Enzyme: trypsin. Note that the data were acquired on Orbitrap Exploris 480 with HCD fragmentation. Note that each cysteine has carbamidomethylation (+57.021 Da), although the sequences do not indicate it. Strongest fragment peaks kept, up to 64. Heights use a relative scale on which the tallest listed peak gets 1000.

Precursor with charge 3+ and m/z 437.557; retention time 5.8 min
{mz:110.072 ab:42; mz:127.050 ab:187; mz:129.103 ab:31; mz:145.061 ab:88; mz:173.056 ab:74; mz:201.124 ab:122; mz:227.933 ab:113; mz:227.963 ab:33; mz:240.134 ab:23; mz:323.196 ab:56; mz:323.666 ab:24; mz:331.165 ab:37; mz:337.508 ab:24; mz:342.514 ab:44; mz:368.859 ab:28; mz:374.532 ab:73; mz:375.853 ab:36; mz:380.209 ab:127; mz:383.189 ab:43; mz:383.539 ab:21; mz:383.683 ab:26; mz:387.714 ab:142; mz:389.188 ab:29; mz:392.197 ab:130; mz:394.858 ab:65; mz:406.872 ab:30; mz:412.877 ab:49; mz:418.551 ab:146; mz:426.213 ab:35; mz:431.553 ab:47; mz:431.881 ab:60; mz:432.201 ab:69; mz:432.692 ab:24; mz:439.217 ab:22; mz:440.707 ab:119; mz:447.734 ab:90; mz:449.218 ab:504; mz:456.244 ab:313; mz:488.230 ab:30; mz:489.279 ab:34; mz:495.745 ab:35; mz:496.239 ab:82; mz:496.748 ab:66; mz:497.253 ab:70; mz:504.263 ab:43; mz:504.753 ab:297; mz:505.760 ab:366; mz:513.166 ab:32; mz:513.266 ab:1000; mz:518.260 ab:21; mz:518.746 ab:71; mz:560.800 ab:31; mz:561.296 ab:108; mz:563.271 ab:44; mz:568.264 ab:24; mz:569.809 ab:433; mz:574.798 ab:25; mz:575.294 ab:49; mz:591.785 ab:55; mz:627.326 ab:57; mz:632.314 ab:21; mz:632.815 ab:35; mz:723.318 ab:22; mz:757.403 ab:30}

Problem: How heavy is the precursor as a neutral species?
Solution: First m/z − 1.00728, then × 3: 1309.649 Da.

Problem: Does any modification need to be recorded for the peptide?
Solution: No, none.

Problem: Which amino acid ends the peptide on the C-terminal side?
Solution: Lysine (K).

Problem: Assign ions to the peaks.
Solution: [(489.28, "y4"), (323.20, "y5(2+) +R"), (387.71, "y6(2+) +E"), (456.24, "y7(2+) +H"), (513.27, "y8(2+) +N"), (342.51, "y8(3+)"), (569.81, "y9(2+) +I"), (380.21, "y9(3+)"), (627.33, "y10(2+) +D"), (418.55, "y10(3+)"), (173.06, "b2 +GD"), (129.10, "y1-H2O"), (757.40, "y6-NH3"), (447.73, "y7-NH3(2+)"), (504.26, "y8-H2O(2+)"), (504.75, "y8-NH3(2+)"), (560.80, "y9-H2O(2+)"), (561.30, "y9-NH3(2+)"), (145.06, "a2"), (431.55, "prec-H2O(3+)"), (431.88, "prec-NH3(3+)"), (110.07, "Imm-H")]

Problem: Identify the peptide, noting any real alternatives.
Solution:
1. GDINHERGERK, almost certain